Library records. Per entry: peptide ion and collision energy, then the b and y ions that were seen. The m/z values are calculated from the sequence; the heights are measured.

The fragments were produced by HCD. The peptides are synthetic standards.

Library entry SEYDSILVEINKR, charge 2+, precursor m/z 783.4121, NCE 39
175.119 / 51 <y1>
217.082 / 75 <b2>
303.214 / 11 <y2>
379.730 / 2 <y6++>
380.145 / 9 <b3>
417.257 / 14 <y3>
436.272 / 3 <y7++>
495.172 / 9 <b4>
530.341 / 40 <y4>
582.204 / 8 <b5>
659.383 / 49 <y5>
695.288 / 1 <b6>
758.452 / 71 <y6>
871.536 / 100 <y7>
984.620 / 21 <y8>
1071.652 / 31 <y9>
1186.679 / 24 <y10>
1349.742 / 9 <y11>

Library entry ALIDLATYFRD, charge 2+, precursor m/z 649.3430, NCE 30
185.128 / 62 <b2>
290.146 / 8 <y2>
298.213 / 12 <b3>
413.239 / 42 <b4>
437.214 / 16 <y3>
526.324 / 7 <b5>
557.282 / 1 <y9++>
597.361 / 3 <b6>
600.278 / 26 <y4>
701.325 / 65 <y5>
772.362 / 92 <y6>
885.446 / 44 <y7>
1000.473 / 100 <y8>
1113.557 / 43 <y9>

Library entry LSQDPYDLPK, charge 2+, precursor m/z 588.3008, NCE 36
147.113 / 11 <y1>
201.123 / 18 <b2>
244.166 / 81 <y2>
357.250 / 31 <y3>
366.700 / 21 <y6++>
444.209 / 6 <b4>
472.277 / 16 <y4>
635.340 / 12 <y5>
704.325 / 2 <b6>
732.393 / 100 <y6>
819.352 / 8 <b7>
847.420 / 24 <y7>
975.478 / 5 <y8>
1062.510 / 13 <y9>

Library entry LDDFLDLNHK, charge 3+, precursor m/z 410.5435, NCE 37
147.113 / 25 <y1>
229.118 / 53 <b2>
256.153 / 5 <y4++>
284.172 / 100 <y2>
313.666 / 1 <y5++>
344.145 / 63 <b3>
370.208 / 4 <y6++>
398.215 / 50 <y3>
443.743 / 3 <y7++>
491.214 / 5 <b4>
511.299 / 49 <y4>
604.298 / 1 <b5>
626.326 / 94 <y5>
739.410 / 48 <y6>
886.478 / 7 <y7>

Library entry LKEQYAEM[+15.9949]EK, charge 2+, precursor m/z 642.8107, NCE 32
147.113 / 17 <y1>
242.186 / 74 <b2>
276.155 / 11 <y2>
371.229 / 45 <b3>
393.671 / 2 <y6++>
423.191 / 32 <y3>
499.287 / 7 <b4>
552.233 / 22 <y4>
586.269 / 100 <y9++>
623.271 / 46 <y5>
662.351 / 5 <b5>
733.388 / 3 <b6>
786.334 / 48 <y6>
862.430 / 5 <b7>
914.392 / 28 <y7>
1043.435 / 98 <y8>
1138.509 / 2 <b9>
1171.530 / 3 <y9>

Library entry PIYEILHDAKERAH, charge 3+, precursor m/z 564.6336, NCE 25
156.077 / 2 <y1>
211.144 / 22 <b2>
356.198 / 9 <y6++>
374.207 / 3 <b3>
413.712 / 3 <y7++>
433.742 / 1 <b7++>
482.241 / 6 <y8++>
491.256 / 4 <b8++>
503.250 / 3 <b4>
512.258 / 2 <y4>
526.774 / 1 <b9++>
538.783 / 5 <y9++>
595.325 / 8 <y10++>
616.334 / 2 <b5>
640.353 / 2 <y5>
659.847 / 12 <y11++>
711.390 / 3 <y6>
729.418 / 2 <b6>
741.378 / 100 <y12++>
797.920 / 17 <y13++>
826.417 / 3 <y7>
963.476 / 2 <y8>
981.504 / 2 <b8>

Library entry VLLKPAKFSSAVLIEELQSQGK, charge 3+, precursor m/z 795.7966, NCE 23
147.113 / 4 <y1>
204.134 / 17 <y2>
213.160 / 25 <b2>
326.244 / 17 <b3>
332.193 / 12 <y3>
419.225 / 38 <y4>
454.339 / 12 <b4>
516.272 / 4 <y9++>
547.283 / 29 <y5>
571.850 / 25 <b11++>
621.384 / 50 <b12++>
660.367 / 25 <y6>
677.926 / 92 <b13++>
734.469 / 67 <b14++>
789.410 / 54 <y7>
798.990 / 33 <b15++>
863.511 / 29 <b16++>
897.592 / 4 <b8>
918.453 / 100 <y8>
920.053 / 17 <b17++>
966.525 / 29 <y18++>
984.082 / 33 <b18++>
1027.598 / 8 <b19++>
1031.537 / 75 <y9>
1087.115 / 8 <y20++>
1091.628 / 12 <b20++>
1142.693 / 12 <b11>
1144.621 / 58 <y10>
1241.762 / 8 <b12>
1243.689 / 12 <y11>
1354.846 / 4 <b13>

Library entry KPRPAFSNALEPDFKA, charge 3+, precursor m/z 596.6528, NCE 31
183.113 / 3 <y3++>
218.150 / 25 <y2>
289.153 / 12 <y5++>
349.211 / 3 <b6++>
365.218 / 44 <y3>
382.256 / 3 <b3>
392.727 / 9 <b7++>
449.748 / 41 <b8++>
480.245 / 9 <y4>
485.267 / 94 <b9++>
541.809 / 38 <b10++>
577.298 / 100 <y5>
606.330 / 50 <b11++>
697.414 / 28 <b6>
703.851 / 6 <y13++>
706.341 / 28 <y6>
712.370 / 16 <b13++>
784.446 / 6 <b7>
785.904 / 9 <b14++>
819.425 / 28 <y7>
830.428 / 16 <y15++>
890.462 / 9 <y8>
898.489 / 9 <b8>
969.526 / 19 <b9>
1004.505 / 3 <y9>
1082.611 / 6 <b10>
1211.653 / 9 <b11>

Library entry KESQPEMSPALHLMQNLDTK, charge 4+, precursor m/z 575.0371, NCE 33
147.113 / 35 <y1>
173.092 / 2 <b3++>
237.121 / 2 <b4++>
248.160 / 87 <y2>
258.145 / 33 <b2>
285.648 / 7 <b5++>
345.177 / 11 <b3>
350.169 / 9 <b6++>
363.187 / 17 <y3>
459.205 / 1 <b8++>
460.915 / 21 <y12+++>
473.235 / 100 <b4>
476.271 / 9 <y4>
550.282 / 29 <y9++>
570.288 / 11 <b5>
590.314 / 18 <y5>
606.824 / 13 <y10++>
608.971 / 2 <y16+++>
642.342 / 16 <y11++>
690.869 / 91 <y12++>
699.331 / 61 <b6>
718.373 / 17 <y6>
734.385 / 40 <y13++>
799.905 / 24 <y14++>
830.371 / 17 <b7>
849.413 / 39 <y7>
962.498 / 34 <y8>
1099.556 / 34 <y9>
1212.641 / 4 <y10>
1283.678 / 2 <y11>

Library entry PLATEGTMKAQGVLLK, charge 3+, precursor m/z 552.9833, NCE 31
147.113 / 27 <y1>
211.144 / 36 <b2>
260.197 / 23 <y2>
282.181 / 14 <b3>
373.281 / 11 <y3>
383.229 / 4 <b4>
428.784 / 4 <y8++>
512.271 / 4 <b5>
529.371 / 9 <y5>
544.828 / 1 <y10++>
569.293 / 1 <b6>
573.339 / 14 <y11++>
593.300 / 1 <b12++>
637.860 / 15 <y12++>
642.834 / 4 <b13++>
657.429 / 8 <y6>
670.341 / 5 <b7>
688.384 / 29 <y13++>
699.376 / 1 <b14++>
723.903 / 100 <y14++>
728.466 / 27 <y7>
780.445 / 47 <y15++>
801.381 / 3 <b8>
856.561 / 14 <y8>
987.602 / 10 <y9>
1145.671 / 7 <y11>
1274.714 / 3 <y12>